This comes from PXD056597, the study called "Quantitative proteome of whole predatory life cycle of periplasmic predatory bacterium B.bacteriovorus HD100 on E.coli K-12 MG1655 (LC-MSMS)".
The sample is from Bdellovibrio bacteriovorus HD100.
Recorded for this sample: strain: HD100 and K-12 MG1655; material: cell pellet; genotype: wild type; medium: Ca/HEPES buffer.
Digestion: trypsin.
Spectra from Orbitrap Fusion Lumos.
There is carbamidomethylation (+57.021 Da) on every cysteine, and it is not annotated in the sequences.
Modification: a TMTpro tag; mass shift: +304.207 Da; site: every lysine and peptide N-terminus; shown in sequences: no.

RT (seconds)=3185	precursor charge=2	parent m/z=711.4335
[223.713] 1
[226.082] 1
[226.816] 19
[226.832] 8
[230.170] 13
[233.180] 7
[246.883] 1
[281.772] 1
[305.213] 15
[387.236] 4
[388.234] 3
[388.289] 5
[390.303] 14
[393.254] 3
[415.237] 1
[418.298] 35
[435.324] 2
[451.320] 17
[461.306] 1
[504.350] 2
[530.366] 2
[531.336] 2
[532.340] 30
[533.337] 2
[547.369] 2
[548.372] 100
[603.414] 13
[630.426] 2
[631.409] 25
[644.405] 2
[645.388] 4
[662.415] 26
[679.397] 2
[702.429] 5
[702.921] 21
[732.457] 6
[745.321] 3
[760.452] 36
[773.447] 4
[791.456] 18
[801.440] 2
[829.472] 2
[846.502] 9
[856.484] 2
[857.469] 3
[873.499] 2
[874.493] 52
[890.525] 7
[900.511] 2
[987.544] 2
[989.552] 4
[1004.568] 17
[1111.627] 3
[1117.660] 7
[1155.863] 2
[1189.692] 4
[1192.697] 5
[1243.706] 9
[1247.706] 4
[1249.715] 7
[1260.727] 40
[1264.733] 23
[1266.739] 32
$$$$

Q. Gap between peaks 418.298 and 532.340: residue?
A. The spacing comes out at 114.042. That corresponds to asparagine (N), residue mass 114.043.

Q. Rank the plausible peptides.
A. LNVENPK - firm

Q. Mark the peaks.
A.
305.213,whole tag
390.303,a1
418.298,b1
451.320,y1
504.350,a2
532.340,b2
548.372,y2
603.414,a3
631.409,b3
644.405,y3-H2O
645.388,y3-NH3
662.415,y3
702.429,prec-H2O++
702.921,prec-NH3++
732.457,a4
760.452,b4
773.447,y4-H2O
791.456,y4
846.502,a5
856.484,b5-H2O
857.469,b5-NH3
873.499,y5-NH3
874.493,b5
890.525,y5
987.544,y6-NH3
1004.568,y6

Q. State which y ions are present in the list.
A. y1, y2, y3, y4, y5 and y6.

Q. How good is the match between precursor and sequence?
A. Calc. m/z 711.4340, error -0.7 ppm.

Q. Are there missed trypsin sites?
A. Count: 0.